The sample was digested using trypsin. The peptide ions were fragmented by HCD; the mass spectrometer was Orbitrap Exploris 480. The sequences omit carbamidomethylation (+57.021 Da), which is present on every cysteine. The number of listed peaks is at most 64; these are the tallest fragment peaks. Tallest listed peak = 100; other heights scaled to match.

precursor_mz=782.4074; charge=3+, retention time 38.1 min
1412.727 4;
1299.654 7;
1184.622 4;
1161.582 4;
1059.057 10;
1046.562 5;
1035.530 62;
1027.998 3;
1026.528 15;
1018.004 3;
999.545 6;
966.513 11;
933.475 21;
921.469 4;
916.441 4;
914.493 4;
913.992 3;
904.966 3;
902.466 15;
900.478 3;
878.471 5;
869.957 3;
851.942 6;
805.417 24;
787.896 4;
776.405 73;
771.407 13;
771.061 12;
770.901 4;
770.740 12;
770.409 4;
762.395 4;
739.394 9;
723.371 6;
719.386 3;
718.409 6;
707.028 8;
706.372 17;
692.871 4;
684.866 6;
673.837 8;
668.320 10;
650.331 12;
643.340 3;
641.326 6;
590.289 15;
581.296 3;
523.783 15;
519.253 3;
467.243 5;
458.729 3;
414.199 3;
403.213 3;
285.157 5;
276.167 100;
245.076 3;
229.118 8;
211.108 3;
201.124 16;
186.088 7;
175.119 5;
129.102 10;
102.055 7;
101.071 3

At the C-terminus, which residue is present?
Residue: arginine (R).

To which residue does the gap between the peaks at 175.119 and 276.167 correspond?
Observed difference: 101.048. Matching residue: threonine (T). Residue mass: 101.048.

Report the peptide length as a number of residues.
Residues: 21.

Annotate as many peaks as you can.
175.119 (y1) | 276.167 (y2) | 519.253 (y4) | 590.289 (y5) | 805.417 (y7) | 403.213 (y7++) | 933.475 (y8) | 467.243 (y8++) | 1046.562 (y9) | 523.783 (y9++) | 1161.582 (y10) | 581.296 (y10++) | 673.837 (y12++) | 723.371 (y13++) | 787.896 (y14++) | 851.942 (y15++) | 902.466 (y16++) | 966.513 (y17++) | 1059.057 (y19++) | 706.372 (y19+++) | 739.394 (y20+++) | 229.118 (b2) | 414.199 (b4) | 643.340 (b6) | 900.478 (b8) | 999.545 (b9) | 1184.622 (b11) | 1299.654 (b12) | 650.331 (b12++) | 1412.727 (b13) | 770.901 (b14++) | 878.471 (b16++) | 913.992 (b17++) | 1035.530 (b19++) | 916.441 (y8-NH3) | 458.729 (y8-NH3++) | 211.108 (b2-H2O) | 641.326 (b12-H2O++) | 762.395 (b14-NH3++) | 869.957 (b16-NH3++) | 1026.528 (b19-H2O++) | 102.055 (a1) | 201.124 (a2) | 776.405 (parent-H2O+++) | 186.088 (GQ internal) | 285.157 (VGQ internal) | 101.071 (Q immonium) | 914.493 (b17++ iso1)

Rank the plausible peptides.
EVGQKTKEVGQDIQSKAQDTR
Confidence in the match: 99%